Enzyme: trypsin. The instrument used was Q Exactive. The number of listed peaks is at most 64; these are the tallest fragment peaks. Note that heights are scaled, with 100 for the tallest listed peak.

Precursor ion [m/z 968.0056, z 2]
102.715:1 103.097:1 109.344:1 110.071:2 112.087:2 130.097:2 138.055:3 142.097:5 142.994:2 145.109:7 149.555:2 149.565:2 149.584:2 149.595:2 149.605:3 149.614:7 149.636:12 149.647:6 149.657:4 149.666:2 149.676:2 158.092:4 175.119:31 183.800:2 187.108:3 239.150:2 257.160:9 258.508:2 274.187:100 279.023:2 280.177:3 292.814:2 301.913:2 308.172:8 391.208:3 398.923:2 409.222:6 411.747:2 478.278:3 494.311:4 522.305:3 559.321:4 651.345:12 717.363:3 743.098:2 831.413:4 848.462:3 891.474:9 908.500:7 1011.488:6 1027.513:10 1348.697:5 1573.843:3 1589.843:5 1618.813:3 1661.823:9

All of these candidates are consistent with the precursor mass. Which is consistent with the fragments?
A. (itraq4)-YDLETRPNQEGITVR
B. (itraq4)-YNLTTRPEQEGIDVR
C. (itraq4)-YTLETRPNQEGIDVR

(itraq4)-YTLETRPNQEGIDVR, labeled C. Compare the matched b and y ions: 5 for A, 7 for B and 12 for C.

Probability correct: 0.99
Annotated peaks: y(1) 175.119; y(2) 274.187; y(5) 559.321; y(9) 1027.513; b(1) 308.172; b(2) 409.222; b(3) 522.305; b(4) 651.345; b(6) 908.500; b(11)++ 717.363; b(13) 1661.823; b(13)++ 831.413; y(1)-NH3 158.092; y(2)-NH3 257.160; b(2)-H2O 391.208; b(6)-NH3 891.474; a(1) 280.177; a(3) 494.311; immonium R-NH3 112.087; tag ion 145.109